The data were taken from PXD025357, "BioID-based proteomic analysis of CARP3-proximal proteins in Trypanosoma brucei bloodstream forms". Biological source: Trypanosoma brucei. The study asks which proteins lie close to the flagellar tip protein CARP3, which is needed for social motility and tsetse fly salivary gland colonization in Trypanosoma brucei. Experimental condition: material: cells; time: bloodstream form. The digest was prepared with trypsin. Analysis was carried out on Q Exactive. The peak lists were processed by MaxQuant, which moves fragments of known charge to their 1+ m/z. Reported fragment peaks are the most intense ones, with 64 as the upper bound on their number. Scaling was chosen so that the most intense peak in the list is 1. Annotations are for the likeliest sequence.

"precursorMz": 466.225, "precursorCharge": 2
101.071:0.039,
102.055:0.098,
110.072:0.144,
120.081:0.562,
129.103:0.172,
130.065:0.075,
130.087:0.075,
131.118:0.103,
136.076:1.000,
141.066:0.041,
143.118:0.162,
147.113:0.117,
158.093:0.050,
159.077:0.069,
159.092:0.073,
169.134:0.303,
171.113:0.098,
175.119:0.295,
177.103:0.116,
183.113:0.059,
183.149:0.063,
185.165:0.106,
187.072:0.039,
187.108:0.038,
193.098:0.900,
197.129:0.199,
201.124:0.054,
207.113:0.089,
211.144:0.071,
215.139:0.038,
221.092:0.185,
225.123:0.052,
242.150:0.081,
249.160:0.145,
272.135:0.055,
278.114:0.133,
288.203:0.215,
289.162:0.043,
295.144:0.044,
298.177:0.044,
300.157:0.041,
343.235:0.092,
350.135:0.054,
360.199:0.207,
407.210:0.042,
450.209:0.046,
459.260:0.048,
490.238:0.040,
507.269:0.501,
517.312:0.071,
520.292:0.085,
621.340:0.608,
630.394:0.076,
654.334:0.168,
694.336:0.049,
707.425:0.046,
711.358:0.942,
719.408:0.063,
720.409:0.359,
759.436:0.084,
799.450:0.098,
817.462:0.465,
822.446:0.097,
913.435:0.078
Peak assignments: y1 = 175.12; y2 = 289.16; y3 = 360.20; y4 = 507.27; y5 = 654.33; y6 = 711.36; b2 = 221.09; b3 = 278.11; y1-NH3 = 158.09; y2-NH3 = 272.14; y4-NH3 = 490.24; y6-NH3 = 694.34; a2 = 193.10; internal FF = 295.14; Imm-F = 120.08; Imm-Y = 136.08
Putative peptide: GYGFFANR, 99%
Modified residues: none | Chemical formula: C44H58N12O11 | Share of listed intensity explained: 49% | Bonds covered: 6 of 7 | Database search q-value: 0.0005 | Precursor neutral mass: 930.435 Da